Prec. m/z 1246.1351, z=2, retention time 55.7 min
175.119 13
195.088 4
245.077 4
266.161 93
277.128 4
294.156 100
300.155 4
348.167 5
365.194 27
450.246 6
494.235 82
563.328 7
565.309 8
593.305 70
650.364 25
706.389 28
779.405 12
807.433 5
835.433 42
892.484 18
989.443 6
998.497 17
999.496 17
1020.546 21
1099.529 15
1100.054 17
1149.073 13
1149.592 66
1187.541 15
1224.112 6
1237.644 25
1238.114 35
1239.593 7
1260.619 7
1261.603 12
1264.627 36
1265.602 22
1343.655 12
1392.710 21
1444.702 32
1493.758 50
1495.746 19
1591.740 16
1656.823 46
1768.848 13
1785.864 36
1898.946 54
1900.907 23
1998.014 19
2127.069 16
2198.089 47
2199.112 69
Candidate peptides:
1. [Carbamidomethyl]-HVAEVLEYTKDEQLESLFQR (confidence 85%)
2. anything else (confidence 15%)
PTMs: carbamidomethylation on the N-terminus; Formula: C110H171N29O37; Calculated mass: 2490.2391 Da; Mass error: +6.7 ppm; Intensity explained: 75%; Bonds covered: 18 of 19; Species: Homo sapiens
Fragment matches:
175.12  y1
195.09  b1
245.08  int(DE)
266.16  a2
294.16  b2
300.16  int(VAE)
365.19  b3
450.25  y3
494.24  b4
563.33  y4
565.31  a5
593.31  b5
650.36  y5
706.39  b6
779.41  y6
807.43  a7
835.43  b7
892.48  y7
998.50  b8
999.50  b8 isotope
1020.55  y8
1099.53  b9
1149.59  y9
1264.63  y10
1392.71  y11
1493.76  y12
1656.82  y13
1768.85  y14-NH3
1785.86  y14
1898.95  y15
1998.01  y16
2127.07  y17
2198.09  y18

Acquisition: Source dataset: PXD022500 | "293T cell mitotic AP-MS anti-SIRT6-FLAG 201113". The sample derives from Homo sapiens. Conditions of this sample: strain: HEK293T; material: cells; treatment: paclitaxel (mitotic arrest); time: mitosis; medium: DMEM with 10% fetal bovine serum; extract: anti-FLAG immunoprecipitation, in-gel digest. Proteins were proteolysed with trypsin. Acquisition details: instrument Q Exactive HF, fragmentation HCD.